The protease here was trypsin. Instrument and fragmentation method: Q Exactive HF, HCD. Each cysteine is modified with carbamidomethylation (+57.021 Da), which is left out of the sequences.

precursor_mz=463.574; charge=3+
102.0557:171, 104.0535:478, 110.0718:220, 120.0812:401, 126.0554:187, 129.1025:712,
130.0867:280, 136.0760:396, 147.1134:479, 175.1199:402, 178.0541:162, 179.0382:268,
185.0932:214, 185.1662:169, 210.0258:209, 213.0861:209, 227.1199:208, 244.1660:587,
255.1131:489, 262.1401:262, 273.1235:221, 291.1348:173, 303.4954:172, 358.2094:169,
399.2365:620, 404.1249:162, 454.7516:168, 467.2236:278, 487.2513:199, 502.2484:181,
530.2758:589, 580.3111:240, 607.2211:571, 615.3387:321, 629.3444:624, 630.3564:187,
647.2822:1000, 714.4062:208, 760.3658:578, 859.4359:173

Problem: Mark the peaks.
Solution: imm E (102.0557), imm M (104.0535), y1-H2O (129.1025), y1-NH3 (130.0867), y1 (147.1134), y2 (244.1660), y3 (358.2094), b4 (399.2365), internal CEN (404.1249), y4 (487.2513), b5 (530.2758), b6 (629.3444), y5 (647.2822), y6 (760.3658), y7 (859.4359)

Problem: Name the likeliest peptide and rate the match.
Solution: {"KGNVMVICENPK": "secure"}

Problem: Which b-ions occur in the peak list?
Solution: b4, b5 and b6.

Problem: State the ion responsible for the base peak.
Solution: Ion: y5. m/z: 647.2822. Corresponds to the last 5 residues (CENPK), charge 1+.

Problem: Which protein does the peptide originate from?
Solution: Large ribosomal subunit protein bL36 (rpmJ, A0A3D9HUN1, Cohnella phaseoli), residues 20 to 31.

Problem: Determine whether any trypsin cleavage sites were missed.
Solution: missed=1; after K1.